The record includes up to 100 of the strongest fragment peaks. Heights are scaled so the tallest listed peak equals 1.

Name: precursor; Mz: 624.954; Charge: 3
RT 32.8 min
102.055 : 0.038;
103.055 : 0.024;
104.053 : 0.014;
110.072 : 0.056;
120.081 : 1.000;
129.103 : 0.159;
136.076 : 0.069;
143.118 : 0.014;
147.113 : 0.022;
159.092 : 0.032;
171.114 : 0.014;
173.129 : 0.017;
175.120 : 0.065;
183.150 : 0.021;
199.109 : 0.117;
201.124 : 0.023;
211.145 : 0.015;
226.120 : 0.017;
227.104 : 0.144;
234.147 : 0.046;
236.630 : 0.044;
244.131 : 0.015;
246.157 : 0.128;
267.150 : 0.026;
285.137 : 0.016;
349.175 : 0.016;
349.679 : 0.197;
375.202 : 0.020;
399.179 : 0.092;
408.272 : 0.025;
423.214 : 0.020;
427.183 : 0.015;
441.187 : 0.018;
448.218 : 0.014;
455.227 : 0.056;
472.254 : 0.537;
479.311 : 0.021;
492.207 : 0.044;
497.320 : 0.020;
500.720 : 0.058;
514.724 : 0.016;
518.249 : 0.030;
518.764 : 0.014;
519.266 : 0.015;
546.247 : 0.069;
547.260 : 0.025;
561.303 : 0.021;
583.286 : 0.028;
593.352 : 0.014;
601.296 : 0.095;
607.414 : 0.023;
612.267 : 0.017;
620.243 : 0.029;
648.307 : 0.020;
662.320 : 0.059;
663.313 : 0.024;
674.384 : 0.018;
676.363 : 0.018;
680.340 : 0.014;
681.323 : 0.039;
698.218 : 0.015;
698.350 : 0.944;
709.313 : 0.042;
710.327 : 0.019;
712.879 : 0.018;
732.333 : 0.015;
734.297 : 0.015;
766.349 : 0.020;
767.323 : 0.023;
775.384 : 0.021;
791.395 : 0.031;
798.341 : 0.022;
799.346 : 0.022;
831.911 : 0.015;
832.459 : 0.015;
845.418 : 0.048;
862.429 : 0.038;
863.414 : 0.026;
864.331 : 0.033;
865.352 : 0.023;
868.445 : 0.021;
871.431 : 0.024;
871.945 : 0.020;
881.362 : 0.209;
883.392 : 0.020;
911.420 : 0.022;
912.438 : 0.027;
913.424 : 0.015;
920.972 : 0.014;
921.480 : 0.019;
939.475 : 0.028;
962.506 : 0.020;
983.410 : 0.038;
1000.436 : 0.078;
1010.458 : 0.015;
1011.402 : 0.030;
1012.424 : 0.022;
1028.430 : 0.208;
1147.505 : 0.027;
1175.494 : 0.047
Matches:
1. FNHFYGDFFPEPEAR | 0.99
Mods: none | Intensity explained: 74% | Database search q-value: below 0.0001 | Protein: Tryptophan--tRNA ligase (trpS, Q72FS1) | Taxon: Nitratidesulfovibrio vulgaris | Precursor neutral mass: 1871.840 Da | Order not shown by the fragments: F1-H3, G6-D7
Identified fragments: 102.06 is E immonium | 110.07 is H immonium | 120.08 is F immonium | 136.08 is Y immonium | 175.12 is y1 | 199.11 is int(PE-CO) | 227.10 is int(PE) | 236.63 is y4++ | 246.16 is y2 | 285.14 is int(HF) | 349.68 is y6++ | 375.20 is y3 | 399.18 is b3 | 423.21 is y7++ | 427.18 is int(EPEA) | 441.19 is b7++ | 455.23 is y4-NH3 | 472.25 is y4 | 514.72 is b8++ | 546.25 is b4 | 583.29 is y5-H2O | 601.30 is y5 | 680.34 is y6-H2O | 681.32 is y6-NH3 | 698.35 is y6 | 709.31 is b5 | 845.42 is y7 | 864.33 is b7-NH3 | 881.36 is b7 | 1000.44 is a8 | 1011.40 is b8-NH3 | 1028.43 is b8 | 1147.51 is y10-NH3 | 1175.49 is b9

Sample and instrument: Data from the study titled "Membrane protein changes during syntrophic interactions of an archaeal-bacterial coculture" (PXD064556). Organisms in this study: Nitratidesulfovibrio vulgaris str. Hildenborough and Methanococcus maripaludis S2. Conditions of this sample: material: whole cells; medium: CCMA medium, anaerobic, 37 °C; time: stationary phase. Digestion: trypsin. Which instrument and fragmentation? Orbitrap Exploris 480 and HCD.